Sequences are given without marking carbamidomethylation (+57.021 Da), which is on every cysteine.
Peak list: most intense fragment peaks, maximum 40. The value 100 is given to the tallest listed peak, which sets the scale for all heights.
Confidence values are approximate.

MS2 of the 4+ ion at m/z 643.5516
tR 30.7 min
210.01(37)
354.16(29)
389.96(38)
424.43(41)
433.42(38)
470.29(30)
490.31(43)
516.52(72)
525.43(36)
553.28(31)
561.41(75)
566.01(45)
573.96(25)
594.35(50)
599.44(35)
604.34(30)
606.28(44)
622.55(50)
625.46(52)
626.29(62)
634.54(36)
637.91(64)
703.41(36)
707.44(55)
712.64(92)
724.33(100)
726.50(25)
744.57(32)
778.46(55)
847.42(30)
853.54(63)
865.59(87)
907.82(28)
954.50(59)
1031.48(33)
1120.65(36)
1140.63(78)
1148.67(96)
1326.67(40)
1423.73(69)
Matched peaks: 490.31: y4; 561.41: y5 +A; 724.33: y6 +Y; 853.54: y7 +E; 954.50: y8 +T; 1140.63: y10 +GE; 1326.67: y11 +W; 1423.73: y12 +P; 712.64: y12^2; 594.35: b6; 707.44: b7 +I; 354.16: b7^2; 778.46: b8 +A; 389.96: b8^2; 865.59: b9 +S; 433.42: b9^2; 525.43: b11^2 +PS; 1148.67: b12 +V; 573.96: b17^3; 847.42: b9-18; 566.01: b12-18^2
Assignment: RHDGAGIASPSVPWGETEYAAEDR
Confidence: confident, 99%
Next best: none
Modified residues: none
Elemental formula: C110H163N33O39
Mass error: -0.5 ppm
Cleavages seen: 13 of 23
Measured neutral mass: 2570.177 Da

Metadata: Cell pellet bead-beaten in RIPA buffer; proteins separated on 3-8% Tris-acetate gel, silver-stained, sliced by size range, reduced, alkylated, trypsin-digested in gel; nanoLC-MS/MS on Orbitrap Fusion Lumos. The peptides result from digestion with trypsin. For these measurements the instrument was Orbitrap Fusion Lumos. Fragment tolerance: 0.5 m/z.